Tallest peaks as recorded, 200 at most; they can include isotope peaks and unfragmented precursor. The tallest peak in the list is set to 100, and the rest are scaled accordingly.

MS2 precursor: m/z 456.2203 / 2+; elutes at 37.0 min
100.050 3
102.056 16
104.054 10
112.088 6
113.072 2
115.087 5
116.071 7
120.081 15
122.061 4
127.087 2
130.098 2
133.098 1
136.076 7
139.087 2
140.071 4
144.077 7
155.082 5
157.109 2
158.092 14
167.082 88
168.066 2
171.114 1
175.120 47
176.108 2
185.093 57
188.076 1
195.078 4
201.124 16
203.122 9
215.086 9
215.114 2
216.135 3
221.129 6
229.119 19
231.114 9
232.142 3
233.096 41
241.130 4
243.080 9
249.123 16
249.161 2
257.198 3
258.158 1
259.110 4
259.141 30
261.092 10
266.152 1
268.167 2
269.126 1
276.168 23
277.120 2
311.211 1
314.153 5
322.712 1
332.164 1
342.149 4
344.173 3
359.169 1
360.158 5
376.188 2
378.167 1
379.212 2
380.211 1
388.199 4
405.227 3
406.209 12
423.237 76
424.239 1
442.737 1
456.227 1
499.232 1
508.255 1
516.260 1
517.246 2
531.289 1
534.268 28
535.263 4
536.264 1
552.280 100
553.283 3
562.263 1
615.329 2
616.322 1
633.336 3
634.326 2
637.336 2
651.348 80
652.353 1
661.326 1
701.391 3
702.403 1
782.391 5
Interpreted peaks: 102.056 a1, 104.054 imm. M, 112.088 imm. R-17, 120.081 imm. F, 157.109 y1-18, 158.092 y1-17, 175.120 y1, 201.124 internal-VE-28, 221.129 internal-FT-28, 229.119 internal-VE, 231.114 internal-FT-18, 233.096 a2, 243.080 b2-18, 249.123 internal-FT, 258.158 y2-18, 259.110 internal-EF-18, 259.141 y2-17, 261.092 b2, 276.168 y2, 277.120 internal-EF, 332.164 a3, 342.149 b3-18, 360.158 b3, 376.188 internal-VEF, 378.167 internal-EFT, 405.227 y3-18, 406.209 y3-17, 423.237 y3, 424.239 y3 iso1, 534.268 y4-18, 552.280 y4, 553.283 y4 iso1, 633.336 y5-18, 634.326 y5-17, 651.348 y5, 652.353 y5 iso1, 782.391 y6
Peptide call: EMVEFTR
ID confidence: 99%
Chemical formula: C39H62N10O13S; Monoisotopic mass: 910.4219 Da; Error: +4.6 ppm; Matched intensity: 69%; Bond coverage: 6 of 6; Protein: Flagellin (HMPREF9195_01236, A0AA87NQR5); Residues: 253-259; Precursor neutral mass: 910.426 Da

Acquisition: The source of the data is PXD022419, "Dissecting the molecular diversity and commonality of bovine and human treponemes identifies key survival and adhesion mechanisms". Sample conditions: organism: Treponema sp. T19; material: cell pellet. Enzyme: trypsin. Instrument | Q Exactive.